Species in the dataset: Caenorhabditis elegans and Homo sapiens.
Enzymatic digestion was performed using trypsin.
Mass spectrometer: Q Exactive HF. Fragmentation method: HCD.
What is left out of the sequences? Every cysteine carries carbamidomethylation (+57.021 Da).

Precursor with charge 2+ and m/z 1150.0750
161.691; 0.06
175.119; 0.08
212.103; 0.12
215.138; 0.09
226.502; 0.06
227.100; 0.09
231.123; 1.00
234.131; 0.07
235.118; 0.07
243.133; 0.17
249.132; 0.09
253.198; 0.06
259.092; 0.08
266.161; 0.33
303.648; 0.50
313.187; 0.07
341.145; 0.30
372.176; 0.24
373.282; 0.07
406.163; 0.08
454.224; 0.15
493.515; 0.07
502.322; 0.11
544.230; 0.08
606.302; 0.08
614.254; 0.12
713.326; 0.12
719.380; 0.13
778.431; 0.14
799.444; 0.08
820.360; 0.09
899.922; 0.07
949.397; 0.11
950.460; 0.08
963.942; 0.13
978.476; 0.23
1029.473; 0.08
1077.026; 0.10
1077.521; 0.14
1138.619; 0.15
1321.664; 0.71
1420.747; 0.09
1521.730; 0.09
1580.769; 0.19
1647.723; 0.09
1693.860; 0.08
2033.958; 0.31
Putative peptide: KHPNEICVPMSVEFEELLK
Confidence: 99%
Other possibilities: none found
Modifications: only the fixed ones; Chemical formula: C102H163N25O31S2; Explained intensity: 58%; Cleavages seen: 9 of 18; Protein's organism: Homo sapiens; Neutral mass: 2298.135 Da; Order taken from the database: K1-H2, P3-E5, P9-E13, F14-E15
Fragment ions:
212.103  internal PN
215.138  internal EI-CO
235.118  internal HP
243.133  internal EI
249.132  b2-NH3
259.092  internal EE
266.161  b2
341.145  internal PNE
372.176  internal EEL
373.282  y3
406.163  internal EFE
502.322  y4
606.302  b5
713.326  internal PNEICV
719.380  b6
778.431  y6
963.942  b16^2
978.476  b8
1077.026  b18^2
1077.521  y18-NH3^2
1321.664  y11
1420.747  y12
1521.730  b13
1580.769  y13
1693.860  y14
2033.958  y17